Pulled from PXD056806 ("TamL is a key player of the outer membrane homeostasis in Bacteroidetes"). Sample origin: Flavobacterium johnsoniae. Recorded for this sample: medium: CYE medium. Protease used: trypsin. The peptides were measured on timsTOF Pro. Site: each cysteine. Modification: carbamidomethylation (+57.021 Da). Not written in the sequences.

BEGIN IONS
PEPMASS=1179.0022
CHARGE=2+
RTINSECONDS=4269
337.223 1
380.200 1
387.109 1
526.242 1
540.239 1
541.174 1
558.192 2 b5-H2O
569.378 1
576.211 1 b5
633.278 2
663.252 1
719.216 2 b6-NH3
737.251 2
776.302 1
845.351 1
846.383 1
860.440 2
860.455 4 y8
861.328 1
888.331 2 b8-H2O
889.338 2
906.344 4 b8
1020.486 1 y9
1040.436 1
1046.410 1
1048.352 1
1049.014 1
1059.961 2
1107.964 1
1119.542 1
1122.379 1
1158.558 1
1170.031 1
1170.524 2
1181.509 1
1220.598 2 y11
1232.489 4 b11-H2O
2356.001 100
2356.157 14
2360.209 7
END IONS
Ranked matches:
#1 ENCTACGLCALSCPAEAITMK [90%]
Modifications: only the fixed ones; Formula: C93H157N27O34S5; Calculated mass: 2355.9990 Da; Share of listed intensity explained: 12%; Cleavages seen: 5 of 20; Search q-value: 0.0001; Precursor neutral mass: 2355.990 Da